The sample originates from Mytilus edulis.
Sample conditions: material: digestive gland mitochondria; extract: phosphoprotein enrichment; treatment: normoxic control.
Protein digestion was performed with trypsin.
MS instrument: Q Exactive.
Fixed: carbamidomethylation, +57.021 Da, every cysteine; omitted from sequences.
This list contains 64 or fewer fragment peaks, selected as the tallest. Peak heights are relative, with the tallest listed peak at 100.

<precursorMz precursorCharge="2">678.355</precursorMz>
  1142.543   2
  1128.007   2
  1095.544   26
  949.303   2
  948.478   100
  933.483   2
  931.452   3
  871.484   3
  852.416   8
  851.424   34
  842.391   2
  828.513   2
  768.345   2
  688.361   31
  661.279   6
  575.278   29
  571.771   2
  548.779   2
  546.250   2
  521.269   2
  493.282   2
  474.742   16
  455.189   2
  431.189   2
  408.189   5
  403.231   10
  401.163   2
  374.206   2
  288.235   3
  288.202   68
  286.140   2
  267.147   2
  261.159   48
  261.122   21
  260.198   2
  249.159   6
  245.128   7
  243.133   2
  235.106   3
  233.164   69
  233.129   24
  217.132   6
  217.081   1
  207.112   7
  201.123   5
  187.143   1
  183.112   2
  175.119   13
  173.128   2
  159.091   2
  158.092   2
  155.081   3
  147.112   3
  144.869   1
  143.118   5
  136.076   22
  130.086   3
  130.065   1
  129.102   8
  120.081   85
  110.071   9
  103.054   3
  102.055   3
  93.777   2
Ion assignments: 948.478 y8, 120.081 imm F, 233.164 a2, 288.202 y2, 261.159 b2, 851.424 y7, 688.361 y6, 575.278 y5, 1095.544 y9, 233.129 int. PY-CO, 136.076 imm Y, 261.122 int. PY, 474.742 y8^2, 175.119 y1, 403.231 y3, 245.128 int. FP, 661.279 int. PYIGDD, 217.132 int. FP-CO, 408.189 int. FPY, 931.452 y8-NH3, 374.206 int. PYI, 401.163 int. IGDD, 158.092 y1-NH3, 286.140 int. IGD
Rank 1: LFFPYIGDDIR
Conf.: 0.99
Calculated mass: 1354.6921 Da
Explained intensity: 85%
Backbone bonds with an ion: 8 of 10
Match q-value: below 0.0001
Stretches of unproven order: L1-F2, G7-D8